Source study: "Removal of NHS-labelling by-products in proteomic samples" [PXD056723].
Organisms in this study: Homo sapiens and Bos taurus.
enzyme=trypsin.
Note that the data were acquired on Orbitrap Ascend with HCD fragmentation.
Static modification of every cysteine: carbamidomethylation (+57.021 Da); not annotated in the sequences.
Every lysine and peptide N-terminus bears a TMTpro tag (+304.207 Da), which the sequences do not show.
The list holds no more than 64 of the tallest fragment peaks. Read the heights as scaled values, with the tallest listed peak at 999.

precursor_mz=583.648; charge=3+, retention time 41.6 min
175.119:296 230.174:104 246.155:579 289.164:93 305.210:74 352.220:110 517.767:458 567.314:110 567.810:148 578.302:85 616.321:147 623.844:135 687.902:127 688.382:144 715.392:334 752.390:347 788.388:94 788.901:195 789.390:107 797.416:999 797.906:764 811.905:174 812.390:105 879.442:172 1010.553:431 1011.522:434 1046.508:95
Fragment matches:
175.119 y(1) +R
246.155 y(2) +A
715.392 y(6)
1046.508 y(9) +ESD
352.220 b(3)(2+) +RLE
517.767 b(6)(2+) +ESD
567.314 b(7)(2+) +V
623.844 b(8)(2+) +L
752.390 b(10)(2+) +QE
305.210 whole tag
Possible sequences:
- RLEESDVLQEAR (prob. 0.99)
PTMs: only the fixed ones; Formula: C67[13C]7H126N20[15N]2O26; Theoretical neutral mass: 1747.9389 Da; Explained intensity: 37%; Source protein: Mitochondrial import inner membrane translocase subunit TIM44 (TIMM44, O43615); Protein positions: 90-101; Organism: Homo sapiens; Precursor neutral mass: 1747.922 Da; Residues whose order the peaks leave open: R1-E3, E4-D6, Q9-E10